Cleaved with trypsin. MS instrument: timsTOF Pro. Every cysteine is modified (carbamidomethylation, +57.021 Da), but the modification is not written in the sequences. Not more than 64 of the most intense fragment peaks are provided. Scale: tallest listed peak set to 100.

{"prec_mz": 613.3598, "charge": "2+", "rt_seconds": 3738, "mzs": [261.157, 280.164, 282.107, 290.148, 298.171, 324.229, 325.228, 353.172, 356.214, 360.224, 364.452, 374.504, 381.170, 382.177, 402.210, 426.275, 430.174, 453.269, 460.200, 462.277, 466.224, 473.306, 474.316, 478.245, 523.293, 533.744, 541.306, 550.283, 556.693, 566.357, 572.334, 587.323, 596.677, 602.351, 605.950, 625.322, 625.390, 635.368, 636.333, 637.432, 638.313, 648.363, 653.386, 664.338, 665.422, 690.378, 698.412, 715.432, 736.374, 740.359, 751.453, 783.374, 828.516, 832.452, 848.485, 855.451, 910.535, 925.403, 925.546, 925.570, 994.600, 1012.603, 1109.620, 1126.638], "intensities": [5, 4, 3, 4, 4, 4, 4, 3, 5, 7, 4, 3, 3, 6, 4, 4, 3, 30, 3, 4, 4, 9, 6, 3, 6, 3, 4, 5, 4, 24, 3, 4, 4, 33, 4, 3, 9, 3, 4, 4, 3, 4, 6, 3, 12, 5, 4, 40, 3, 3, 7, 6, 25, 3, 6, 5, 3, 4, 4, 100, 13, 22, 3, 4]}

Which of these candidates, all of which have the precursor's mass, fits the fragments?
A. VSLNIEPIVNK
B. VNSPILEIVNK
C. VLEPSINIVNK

B fits best. Totals of matched b and y ions: 4 for A, 9 for B and 4 for C.

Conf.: 99%
Fragment ions: 261.16 [y2], 360.22 [y3], 473.31 [y4], 602.35 [y5], 715.43 [y6], 828.52 [y7], 925.57 [y8], 1012.60 [y9], 1126.64 [y10], 698.41 [y6-NH3], 994.60 [y9-H2O], 1109.62 [y10-NH3], 381.17 [b4-NH3], 848.49 [b8-H2O], 324.23 [internal-PIL], 356.21 [internal-ILE], 453.27 [internal-PILE], 566.36 [internal-PILEI], 665.42 [internal-PILEIV]